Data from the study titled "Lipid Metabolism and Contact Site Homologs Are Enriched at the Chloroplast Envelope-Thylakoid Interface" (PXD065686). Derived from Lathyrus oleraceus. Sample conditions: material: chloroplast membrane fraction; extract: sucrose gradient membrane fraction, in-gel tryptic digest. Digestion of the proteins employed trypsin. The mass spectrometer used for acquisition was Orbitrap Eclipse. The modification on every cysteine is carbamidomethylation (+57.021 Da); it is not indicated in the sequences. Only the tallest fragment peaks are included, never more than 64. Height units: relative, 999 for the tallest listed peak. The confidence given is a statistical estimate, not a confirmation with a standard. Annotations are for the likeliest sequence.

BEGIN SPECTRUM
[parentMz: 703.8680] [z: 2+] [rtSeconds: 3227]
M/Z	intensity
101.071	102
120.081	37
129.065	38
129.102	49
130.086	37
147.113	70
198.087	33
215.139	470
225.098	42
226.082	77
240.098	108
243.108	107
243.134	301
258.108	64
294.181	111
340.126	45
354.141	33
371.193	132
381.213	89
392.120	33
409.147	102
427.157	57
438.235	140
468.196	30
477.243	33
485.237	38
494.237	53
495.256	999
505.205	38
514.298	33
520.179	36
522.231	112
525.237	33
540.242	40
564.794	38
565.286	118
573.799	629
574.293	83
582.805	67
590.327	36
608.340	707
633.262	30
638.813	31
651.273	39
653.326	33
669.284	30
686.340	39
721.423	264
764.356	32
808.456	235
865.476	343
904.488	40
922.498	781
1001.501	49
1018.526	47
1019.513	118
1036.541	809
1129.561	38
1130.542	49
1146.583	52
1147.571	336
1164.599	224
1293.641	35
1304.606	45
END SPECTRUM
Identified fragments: 147.113 (y1+ +K) | 294.181 (y2+ +F) | 381.213 (y3+ +S) | 438.235 (y4+ +G) | 495.256 (y5+ +G) | 608.340 (y6+ +I) | 721.423 (y7+ +I) | 808.456 (y8+ +S) | 865.476 (y9+ +G) | 922.498 (y10+ +G) | 1036.541 (y11+ +N) | 1164.599 (y12+ +Q) | 582.805 (y12++) | 1293.641 (y13+ +E) | 243.134 (b2+ +LE) | 371.193 (b3+ +Q) | 485.237 (b4+ +N) | 129.102 (y1-H2O+) | 130.086 (y1-NH3+) | 477.243 (y5-H2O+) | 590.327 (y6-H2O+) | 904.488 (y10-H2O+) | 1018.526 (y11-H2O+) | 1019.513 (y11-NH3+) | 1146.583 (y12-H2O+) | 1147.571 (y12-NH3+) | 573.799 (y12-H2O++) | 574.293 (y12-NH3++) | 638.813 (y13-NH3++) | 669.284 (b7-NH3+) | 215.139 (a2+) | 240.098 (int EQ-H2O) | 243.108 (int QN) | 258.108 (int EQ) | 101.071 (immonium Q) | 120.081 (immonium F)
Proposed sequence: LEQNGGSIIGGSFK, firm
Mods: none
Molecular formula: C61H99N17O21
Monoisotopic mass: 1405.7201 Da
Error: +0.9 ppm
Share of listed intensity explained: 85%
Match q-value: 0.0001
From protein: Protoporphyrinogen oxidase (KIW84_064321, A0A9D5A5Z7)
Location: 246-259
Organism: Pisum sativum
Precursor neutral mass: 1405.721 Da